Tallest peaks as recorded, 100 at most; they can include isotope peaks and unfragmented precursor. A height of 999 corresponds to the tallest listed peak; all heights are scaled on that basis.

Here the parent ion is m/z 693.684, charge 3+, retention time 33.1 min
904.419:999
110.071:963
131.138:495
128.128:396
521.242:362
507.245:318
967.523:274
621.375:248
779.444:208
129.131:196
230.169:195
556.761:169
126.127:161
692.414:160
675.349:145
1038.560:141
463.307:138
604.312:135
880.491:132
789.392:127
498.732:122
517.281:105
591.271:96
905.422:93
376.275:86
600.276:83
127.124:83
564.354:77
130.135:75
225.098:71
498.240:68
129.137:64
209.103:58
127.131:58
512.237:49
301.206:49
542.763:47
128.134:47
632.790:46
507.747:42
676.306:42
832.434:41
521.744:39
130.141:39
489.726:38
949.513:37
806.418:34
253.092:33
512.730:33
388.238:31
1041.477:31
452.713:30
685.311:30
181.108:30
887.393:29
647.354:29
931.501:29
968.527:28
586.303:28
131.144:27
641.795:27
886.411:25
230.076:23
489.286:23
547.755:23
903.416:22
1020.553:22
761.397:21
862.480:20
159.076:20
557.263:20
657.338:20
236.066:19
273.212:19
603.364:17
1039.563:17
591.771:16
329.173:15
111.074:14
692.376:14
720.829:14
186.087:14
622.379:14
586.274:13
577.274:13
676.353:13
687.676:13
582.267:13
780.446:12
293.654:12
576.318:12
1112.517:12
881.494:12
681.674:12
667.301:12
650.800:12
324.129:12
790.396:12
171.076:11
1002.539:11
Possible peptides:
1. (+229.16)-ASESANDHASTSAGTSK(+229.16) (confidence 99%)
Chemical formula: C78[13C]8H141N23[15N]2O34
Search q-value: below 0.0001
Protein's organism: Drosophila melanogaster
Precursor neutral mass: 2078.030 Da
Labelled peaks: 110.071 imm(H), 111.074 imm(H) isotope, 126.127 tag reporter, 127.124 tag reporter, 127.131 tag reporter, 128.128 tag reporter, 128.134 tag reporter, 129.131 tag reporter, 129.137 tag reporter, 130.135 tag reporter, 130.141 tag reporter, 131.138 tag reporter, 131.144 tag reporter, 159.076 int. SA, 181.108 int. HA-CO, 186.087 int. AN, 209.103 int. HA, 225.098 int. DH-CO, 230.076 int. ND, 230.169 tag ion, 253.092 int. DH, 273.212 a1, 301.206 b1, 324.129 int. DHA, 376.275 y1, 388.238 b2, 463.307 y2, 489.286 a3, 512.237 b8-H2O++, 512.730 b8-NH3++, 517.281 b3, 521.242 b8++, 521.744 b8++ isotope, 547.755 b9-H2O++, 556.761 b9++, 557.263 b9++ isotope, 564.354 y3, 576.318 a4, 586.303 b4-H2O, 591.271 b10-H2O++, 591.771 b10-H2O++ isotope, 600.276 b10++, 603.364 y4-H2O, 604.312 b4, 621.375 y4, 622.379 y4 isotope, 641.795 b11-H2O++, 647.354 a5, 650.800 b11++, 657.338 b5-H2O, 675.349 b5, 676.353 b5 isotope, 685.311 b12-H2O++, 687.676 precursor-H2O+++, 720.829 b13-H2O++, 761.397 a6, 779.444 y6, 780.446 y6 isotope, 789.392 b6, 790.396 b6 isotope, 862.480 y7-H2O, 880.491 y7, 881.494 y7 isotope, 886.411 b7-H2O, 887.393 b7-NH3, 904.419 b7, 905.422 b7 isotope, 949.513 y8-H2O, 967.523 y8, 968.527 y8 isotope, 1020.553 y9-H2O, 1038.560 y9, 1039.563 y9 isotope, 1041.477 b8, 1112.517 b9

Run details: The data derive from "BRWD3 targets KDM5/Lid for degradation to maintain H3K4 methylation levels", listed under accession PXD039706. Biological source: Drosophila melanogaster. The digest was prepared with trypsin. Note that the data were acquired on Orbitrap Fusion with HCD fragmentation.